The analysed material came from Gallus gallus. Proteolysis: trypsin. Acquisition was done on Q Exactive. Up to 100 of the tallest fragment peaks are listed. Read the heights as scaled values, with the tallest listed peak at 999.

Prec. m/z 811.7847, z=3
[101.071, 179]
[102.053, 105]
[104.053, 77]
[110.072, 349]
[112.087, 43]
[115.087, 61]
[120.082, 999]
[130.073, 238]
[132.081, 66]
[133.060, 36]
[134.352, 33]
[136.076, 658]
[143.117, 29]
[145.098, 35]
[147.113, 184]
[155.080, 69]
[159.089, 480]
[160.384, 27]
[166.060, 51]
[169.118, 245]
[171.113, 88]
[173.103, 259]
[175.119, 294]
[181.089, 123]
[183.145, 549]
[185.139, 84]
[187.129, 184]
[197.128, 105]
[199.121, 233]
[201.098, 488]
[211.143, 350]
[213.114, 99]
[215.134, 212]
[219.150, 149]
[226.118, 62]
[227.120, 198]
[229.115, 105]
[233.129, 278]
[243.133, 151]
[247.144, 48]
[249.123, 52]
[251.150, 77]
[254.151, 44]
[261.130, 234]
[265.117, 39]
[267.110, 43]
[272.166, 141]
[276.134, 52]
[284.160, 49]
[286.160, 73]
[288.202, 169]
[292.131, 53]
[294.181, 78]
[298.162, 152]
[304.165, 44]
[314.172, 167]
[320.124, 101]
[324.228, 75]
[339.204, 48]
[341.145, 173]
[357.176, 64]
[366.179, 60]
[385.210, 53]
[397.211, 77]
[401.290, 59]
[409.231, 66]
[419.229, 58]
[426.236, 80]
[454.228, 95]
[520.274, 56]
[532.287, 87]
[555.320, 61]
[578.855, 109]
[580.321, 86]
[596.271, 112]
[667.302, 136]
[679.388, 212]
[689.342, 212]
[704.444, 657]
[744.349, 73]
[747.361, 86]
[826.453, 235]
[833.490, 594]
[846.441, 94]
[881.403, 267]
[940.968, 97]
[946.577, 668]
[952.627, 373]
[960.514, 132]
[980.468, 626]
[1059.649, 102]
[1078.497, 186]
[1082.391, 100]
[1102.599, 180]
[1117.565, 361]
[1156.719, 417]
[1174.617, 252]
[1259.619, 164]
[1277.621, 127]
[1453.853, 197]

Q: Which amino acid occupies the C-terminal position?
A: Arginine, R.

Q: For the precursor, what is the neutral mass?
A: 2432.332 Da, calculated as (m/z − 1.00728) × 3.

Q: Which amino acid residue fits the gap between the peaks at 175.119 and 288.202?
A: A difference of 113.083 is observed; it matches leucine or isoleucine (L/I), residue mass 113.084.

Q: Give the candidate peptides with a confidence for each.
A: AELATEEHVPVTPILEGFVILR, probability 99%

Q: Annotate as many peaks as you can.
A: 120.08 is imm F, 946.58 is y8, 704.44 is y6, 980.47 is b9, 833.49 is y7, 1156.72 is y10, 110.07 is imm H, 175.12 is y1, 881.40 is b8, 1453.85 is y13, 288.20 is y2, 314.17 is b3, 1259.62 is b12-H2O, 1277.62 is b12, 578.86 is y10++, 1059.65 is y9, 324.23 is PIL internal, 744.35 is b7, 366.18 is EHV internal, 401.29 is y3, 385.21 is b4, 304.17 is GFV internal, 112.09 is imm R-NH3

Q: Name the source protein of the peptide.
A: 26S proteasome non-ATPase regulatory subunit 2 (PSMD2, A0A8V0YQY8), residues 899 to 920; it is shared, with other genes numbering 1.

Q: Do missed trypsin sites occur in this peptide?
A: It has none.

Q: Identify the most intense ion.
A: The peak at m/z 120.082 is assigned to imm F, which represents the immonium ion of phenylalanine.

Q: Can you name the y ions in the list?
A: y1, y2, y3, y6, y7, y8, y9, y10 and y13.